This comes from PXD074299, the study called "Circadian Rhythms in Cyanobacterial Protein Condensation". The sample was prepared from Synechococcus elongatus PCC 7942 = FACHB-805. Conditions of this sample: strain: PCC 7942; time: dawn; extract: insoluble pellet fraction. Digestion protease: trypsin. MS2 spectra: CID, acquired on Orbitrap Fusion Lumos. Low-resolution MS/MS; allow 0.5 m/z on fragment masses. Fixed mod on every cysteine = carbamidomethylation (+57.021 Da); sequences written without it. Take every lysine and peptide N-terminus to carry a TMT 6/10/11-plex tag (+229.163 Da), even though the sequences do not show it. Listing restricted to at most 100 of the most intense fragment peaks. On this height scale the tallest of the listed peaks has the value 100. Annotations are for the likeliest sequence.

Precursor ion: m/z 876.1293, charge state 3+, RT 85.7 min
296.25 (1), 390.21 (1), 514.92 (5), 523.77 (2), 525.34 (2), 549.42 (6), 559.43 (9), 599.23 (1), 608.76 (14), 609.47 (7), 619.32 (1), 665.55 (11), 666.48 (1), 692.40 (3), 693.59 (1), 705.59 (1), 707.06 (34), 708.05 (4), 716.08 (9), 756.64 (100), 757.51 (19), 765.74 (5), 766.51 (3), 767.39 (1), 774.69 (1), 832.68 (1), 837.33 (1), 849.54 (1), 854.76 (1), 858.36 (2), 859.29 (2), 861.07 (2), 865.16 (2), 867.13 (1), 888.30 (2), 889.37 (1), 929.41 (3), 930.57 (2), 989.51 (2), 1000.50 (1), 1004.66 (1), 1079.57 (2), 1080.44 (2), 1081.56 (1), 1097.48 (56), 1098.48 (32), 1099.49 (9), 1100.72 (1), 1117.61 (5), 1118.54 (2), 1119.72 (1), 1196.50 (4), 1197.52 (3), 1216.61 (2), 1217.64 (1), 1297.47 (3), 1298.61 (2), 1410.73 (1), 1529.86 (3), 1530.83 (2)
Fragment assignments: 929.41 y7; 1097.48 y9 +PA; 549.42 y9(2+); 1196.50 y10 +V; 1297.47 y11 +T; 1410.73 y12 +I; 692.40 b4; 559.43 b9(2+); 1216.61 b10 +V; 608.76 b10(2+); 665.55 b11(2+) +I; 716.08 b12(2+) +T; 1529.86 b13 +V; 765.74 b13(2+); 1080.44 y9-17; 707.06 b12-18(2+); 756.64 b13-18(2+); 693.59 b4+i; 930.57 y7+i; 1081.56 y9-17+i; 1098.48 y9+i; 1197.52 y10+i; 1217.64 b10+i; 1298.61 y11+i; 1530.83 b13+i
Best candidate: YLGEPVTGAVITVPAYFNDSQR
Confidence: secure, 99%
Chemical formula: C117[13C]4H185N28[15N]O36
Precursor mass error: +0.7 ppm
Bond coverage: 7 of 21
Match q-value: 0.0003
Observed mass: 2625.366 Da
Residues the ladder does not order: Y1-E4, P5-A9, P14-A15, Y16-R22